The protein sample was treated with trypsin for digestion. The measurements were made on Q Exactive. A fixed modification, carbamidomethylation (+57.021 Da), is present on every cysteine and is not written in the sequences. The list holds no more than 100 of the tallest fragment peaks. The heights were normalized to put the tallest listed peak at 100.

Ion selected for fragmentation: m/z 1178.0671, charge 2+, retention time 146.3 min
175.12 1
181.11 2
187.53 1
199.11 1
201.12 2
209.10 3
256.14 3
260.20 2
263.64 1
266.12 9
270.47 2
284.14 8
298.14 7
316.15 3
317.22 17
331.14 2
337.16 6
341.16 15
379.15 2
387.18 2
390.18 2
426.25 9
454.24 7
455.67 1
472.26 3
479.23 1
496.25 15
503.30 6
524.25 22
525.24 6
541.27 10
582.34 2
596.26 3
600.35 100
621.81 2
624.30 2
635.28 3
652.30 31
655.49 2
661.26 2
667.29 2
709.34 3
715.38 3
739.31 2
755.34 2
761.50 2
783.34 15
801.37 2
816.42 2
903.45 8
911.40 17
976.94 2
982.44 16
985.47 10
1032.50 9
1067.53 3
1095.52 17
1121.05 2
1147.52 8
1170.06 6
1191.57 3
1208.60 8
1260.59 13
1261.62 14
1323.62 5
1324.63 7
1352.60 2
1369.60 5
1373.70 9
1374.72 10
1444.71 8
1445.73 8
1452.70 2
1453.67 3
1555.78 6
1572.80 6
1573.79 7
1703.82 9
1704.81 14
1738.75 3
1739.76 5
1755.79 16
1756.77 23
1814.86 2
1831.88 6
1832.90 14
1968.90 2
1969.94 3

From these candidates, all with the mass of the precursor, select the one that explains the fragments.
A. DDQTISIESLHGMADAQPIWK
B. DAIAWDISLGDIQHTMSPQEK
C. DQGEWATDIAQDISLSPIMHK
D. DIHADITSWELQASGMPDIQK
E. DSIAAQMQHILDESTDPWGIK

Best fit: E
Matching b and y ions: 0 for A, 0 for B, 0 for C, 1 for D and 19 for E.

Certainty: high, 99%
Peak annotations: 260.20 is y2, 298.14 is b3-H2O, 316.15 is b3, 317.22 is y3, 331.14 is AQM internal, 341.16 is PWG internal, 387.18 is b4, 454.24 is PWGI internal, 503.30 is y4, 600.35 is y5, 621.81 is y11-H2O++, 715.38 is y6, 816.42 is y7, 903.45 is y8, 982.44 is b9, 1032.50 is y9, 1067.53 is a10, 1095.52 is b10, 1147.52 is y10, 1191.57 is b11-NH3, 1208.60 is b11, 1260.59 is y11, 1323.62 is b12, 1324.63 is b12 isotope, 1373.70 is y12, 1452.70 is b13, 1738.75 is b16-NH3, 1739.76 is b16-NH3 isotope, 1755.79 is b16